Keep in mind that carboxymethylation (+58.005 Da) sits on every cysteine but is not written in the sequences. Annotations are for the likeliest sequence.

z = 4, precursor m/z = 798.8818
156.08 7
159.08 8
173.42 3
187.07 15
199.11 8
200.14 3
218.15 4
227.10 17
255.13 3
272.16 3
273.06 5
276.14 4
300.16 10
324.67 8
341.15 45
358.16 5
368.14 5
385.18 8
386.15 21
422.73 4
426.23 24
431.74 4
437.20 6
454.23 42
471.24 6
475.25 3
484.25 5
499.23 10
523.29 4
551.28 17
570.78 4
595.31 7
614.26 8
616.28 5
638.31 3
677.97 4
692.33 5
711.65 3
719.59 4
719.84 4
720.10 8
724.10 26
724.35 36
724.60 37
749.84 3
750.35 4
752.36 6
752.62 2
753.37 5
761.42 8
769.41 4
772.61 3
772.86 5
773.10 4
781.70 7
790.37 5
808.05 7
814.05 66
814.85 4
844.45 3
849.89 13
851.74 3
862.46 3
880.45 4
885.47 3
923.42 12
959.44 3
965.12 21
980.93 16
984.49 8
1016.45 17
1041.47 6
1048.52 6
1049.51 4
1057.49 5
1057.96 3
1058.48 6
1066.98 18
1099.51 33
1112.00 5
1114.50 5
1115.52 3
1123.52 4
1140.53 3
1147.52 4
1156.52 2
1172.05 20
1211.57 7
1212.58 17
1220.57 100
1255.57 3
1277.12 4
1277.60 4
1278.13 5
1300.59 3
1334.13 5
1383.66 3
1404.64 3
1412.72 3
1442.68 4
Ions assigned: {"y21^2": 1220.57, "y21^3": 814.05, "PEN internal": 341.15, "IPEN internal": 454.23, "y25^4 13C2": 724.60, "y25^4 13C": 724.35, "y25^4": 724.10, "y25^3": 965.12, "y20^2": 1172.05, "y18^2": 1066.98, "PE internal": 227.10, "PENLP internal": 551.28, "y17^2": 1016.45, "b22-17^2": 1212.58, "y16^2": 980.93, "b2": 187.07, "y14^2": 849.89, "y15^2": 923.42, "b3": 300.16, "PE-28 internal": 199.11, "a2": 159.08, "y20^3": 781.70, "PPLTAD internal": 595.31, "y21-18^2": 1211.57, "y8": 1041.47, "y18-17^2": 1058.48, "y6": 752.36, "y23^2": 1334.13, "y19-18^2": 1114.50, "b23^2": 1278.13, "y11^2": 692.33, "b7": 753.37, "y22^2": 1277.12, "y19^2": 1123.52, "y9^2": 570.78, "y2": 218.15, "y17^3": 677.97, "y7": 880.45, "y4": 475.25, "y2-18": 200.14, "y18^3": 711.65, "y9": 1140.53, "a3": 272.16, "y12^2": 749.84, "y5": 638.31, "y11": 1383.66, "y18-18^2": 1057.96, "y22^3": 851.74, "y10": 1255.57}
Top candidate: DAIPENLPPLTADFAEDKDVCKNYQEAK (high)
Modifications: only the fixed ones
Calculated mass: 3191.4969 Da
Mass error: +0.4 ppm
Backbone bonds with an ion: 22 of 27
Protein's organism: Bos taurus

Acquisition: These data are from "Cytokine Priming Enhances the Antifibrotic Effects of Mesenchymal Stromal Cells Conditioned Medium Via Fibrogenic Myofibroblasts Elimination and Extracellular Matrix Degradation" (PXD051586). The sample comes from Homo sapiens. Sample conditions: strain: adipose-derived mesenchymal stromal cells; material: conditioned medium; treatment: none (resting); extract: proteins retained on 3 kDa filter. The protease used was trypsin. MS instrument: Orbitrap Fusion.